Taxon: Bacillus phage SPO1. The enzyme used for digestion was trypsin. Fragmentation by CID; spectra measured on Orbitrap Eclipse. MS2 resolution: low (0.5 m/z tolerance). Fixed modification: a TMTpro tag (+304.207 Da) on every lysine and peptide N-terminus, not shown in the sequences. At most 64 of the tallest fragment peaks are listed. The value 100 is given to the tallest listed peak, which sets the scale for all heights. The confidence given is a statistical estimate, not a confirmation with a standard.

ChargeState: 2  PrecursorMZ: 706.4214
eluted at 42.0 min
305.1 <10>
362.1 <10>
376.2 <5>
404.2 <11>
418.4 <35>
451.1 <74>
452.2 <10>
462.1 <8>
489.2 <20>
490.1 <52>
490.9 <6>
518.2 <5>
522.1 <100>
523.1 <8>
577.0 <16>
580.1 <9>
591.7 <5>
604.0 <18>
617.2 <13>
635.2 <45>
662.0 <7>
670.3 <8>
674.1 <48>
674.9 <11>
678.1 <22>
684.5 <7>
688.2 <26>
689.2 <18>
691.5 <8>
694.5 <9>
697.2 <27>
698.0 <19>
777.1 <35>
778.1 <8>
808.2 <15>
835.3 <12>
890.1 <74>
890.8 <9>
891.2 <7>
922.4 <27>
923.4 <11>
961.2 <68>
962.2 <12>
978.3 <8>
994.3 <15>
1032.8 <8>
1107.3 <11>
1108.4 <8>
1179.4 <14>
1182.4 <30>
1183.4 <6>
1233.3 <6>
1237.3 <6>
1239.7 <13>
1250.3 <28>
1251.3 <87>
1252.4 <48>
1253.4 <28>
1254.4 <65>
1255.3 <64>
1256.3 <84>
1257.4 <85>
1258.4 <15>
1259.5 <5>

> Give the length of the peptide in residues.
The peptide is 8 residues long.

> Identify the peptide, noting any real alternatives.
GQSEAIAK
Posterior probability: 0.95
Other candidates: none close

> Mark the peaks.
y1 at 451.1, y2 at 522.1, y3 at 635.2, y5 at 835.3, y5 2+ at 418.4, y6 at 922.4, b1 at 362.1, b2 at 490.1, b3 at 577.0, b5 at 777.1, b6 at 890.1, b7 at 961.2, y3-H2O at 617.2, a2 at 462.1, a4 at 678.1, y4-H2O or b4-H2O at 688.2, parent-H2O 2+ at 697.2, y1 iso1 at 452.2, b2 iso1 at 490.9, y2 iso1 at 523.1, b5 iso1 at 778.1, y6 iso1 at 923.4, b7 iso1 at 962.2

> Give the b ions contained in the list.
b1, b2, b3, b5, b6 and b7.